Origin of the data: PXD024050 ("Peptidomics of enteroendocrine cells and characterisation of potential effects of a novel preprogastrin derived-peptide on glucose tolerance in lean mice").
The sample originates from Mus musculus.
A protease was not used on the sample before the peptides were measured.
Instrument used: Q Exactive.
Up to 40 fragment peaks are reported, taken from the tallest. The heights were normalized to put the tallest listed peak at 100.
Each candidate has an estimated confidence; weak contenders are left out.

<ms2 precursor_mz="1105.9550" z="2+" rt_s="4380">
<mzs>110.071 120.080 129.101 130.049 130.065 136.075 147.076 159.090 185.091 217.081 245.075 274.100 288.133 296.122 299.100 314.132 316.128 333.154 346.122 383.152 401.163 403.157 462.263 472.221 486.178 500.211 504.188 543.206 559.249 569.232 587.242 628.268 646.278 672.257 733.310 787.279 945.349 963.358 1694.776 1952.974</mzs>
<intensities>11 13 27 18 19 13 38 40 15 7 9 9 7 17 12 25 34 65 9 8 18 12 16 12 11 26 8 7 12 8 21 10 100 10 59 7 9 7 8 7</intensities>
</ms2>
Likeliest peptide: SADETWDSAIDTWSPSEWQ
How sure: highly likely, 90%
Formula: C97H131N23O37 | Error: -5.5 ppm | Explained intensity: 75% | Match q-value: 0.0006 | Protein's organism: Mus musculus | Order not fixed by the main ion series: S1-D3, E4-T5, W6-A9, I10-W13, P15-E17
Fragment matches:
ion	m/z
y5	646.278
y2	333.154
y6	733.310
imm(W)	159.090
y1	147.076
y2-NH3	316.128
internal-PSEW	500.211
internal-PSE	314.132
internal-SPSE	401.163
y1-NH3	130.049
internal-PSE-H2O	296.122
internal-SP	185.091
internal-TWD	403.157
b5-H2O	486.178
b6-H2O	672.257
y5-H2O	628.268
b3	274.100
internal-DE	245.075
internal-DET	346.122
b9-H2O	945.349
b5	504.188
b9	963.358
internal-TW	288.133
internal-DT	217.081
b7-H2O	787.279